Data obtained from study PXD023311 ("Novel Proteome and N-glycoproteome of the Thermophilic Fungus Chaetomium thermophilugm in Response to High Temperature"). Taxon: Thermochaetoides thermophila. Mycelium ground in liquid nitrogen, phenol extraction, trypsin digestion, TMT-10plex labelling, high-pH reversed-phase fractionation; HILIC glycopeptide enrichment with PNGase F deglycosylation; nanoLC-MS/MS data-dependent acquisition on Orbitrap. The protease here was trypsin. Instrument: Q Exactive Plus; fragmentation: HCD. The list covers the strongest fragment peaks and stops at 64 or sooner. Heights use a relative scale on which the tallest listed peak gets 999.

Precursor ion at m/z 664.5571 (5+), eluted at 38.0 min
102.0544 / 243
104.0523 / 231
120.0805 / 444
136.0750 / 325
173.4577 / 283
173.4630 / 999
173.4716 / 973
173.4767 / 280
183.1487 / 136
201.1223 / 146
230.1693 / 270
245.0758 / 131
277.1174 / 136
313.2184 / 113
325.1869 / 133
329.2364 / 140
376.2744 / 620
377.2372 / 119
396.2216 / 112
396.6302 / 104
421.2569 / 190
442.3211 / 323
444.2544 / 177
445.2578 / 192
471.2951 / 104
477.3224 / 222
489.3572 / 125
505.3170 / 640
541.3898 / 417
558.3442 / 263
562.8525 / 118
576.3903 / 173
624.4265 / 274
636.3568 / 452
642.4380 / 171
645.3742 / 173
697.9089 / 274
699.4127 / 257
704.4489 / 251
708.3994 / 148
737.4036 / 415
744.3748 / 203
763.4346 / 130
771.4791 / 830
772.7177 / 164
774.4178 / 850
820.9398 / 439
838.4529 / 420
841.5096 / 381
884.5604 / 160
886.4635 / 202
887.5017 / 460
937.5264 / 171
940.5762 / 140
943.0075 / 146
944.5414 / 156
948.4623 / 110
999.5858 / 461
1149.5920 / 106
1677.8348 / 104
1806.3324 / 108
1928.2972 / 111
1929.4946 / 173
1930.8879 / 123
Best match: [TMT6plex]-SQLSEILSAFELMDEGSQALVHQVTK[TMT6plex] - very high, 99%
PTMs: a TMT 6/10/11-plex tag on the N-terminus and a TMT 6/10/11-plex tag on K26
Chemical formula: C140[13C]8H242N34[15N]2O47S
Error: -2.8 ppm
Explained intensity: 35%
Backbone bonds with an ion: 16 of 25
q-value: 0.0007
Source protein: D-2-hydroxyglutarate dehydrogenase, mitochondrial (CTHT_0069840, G0SHF5)
Organism: Chaetomium thermophilum
Order taken from the database: S1-Q2, L7-E11, E15-Q18, A19-L20
Interpreted peaks:
| m/z | ion |
|---|---|
| 376.2744 | y1 |
| 477.3224 | y2 |
| 576.3903 | y3 |
| 704.4489 | y4 |
| 841.5096 | y5 |
| 421.2569 | y5++ |
| 940.5762 | y6 |
| 562.8525 | y8++ |
| 763.4346 | y12++ |
| 820.9398 | y13++ |
| 886.4635 | y14++ |
| 943.0075 | y15++ |
| 445.2578 | b2 |
| 558.3442 | b3 |
| 645.3742 | b4 |
| 774.4178 | b5 |
| 887.5017 | b6 |
| 102.0544 | imm. E |
| 104.0523 | imm. M |
| 120.0805 | imm. F |
| 230.1693 | whole tag |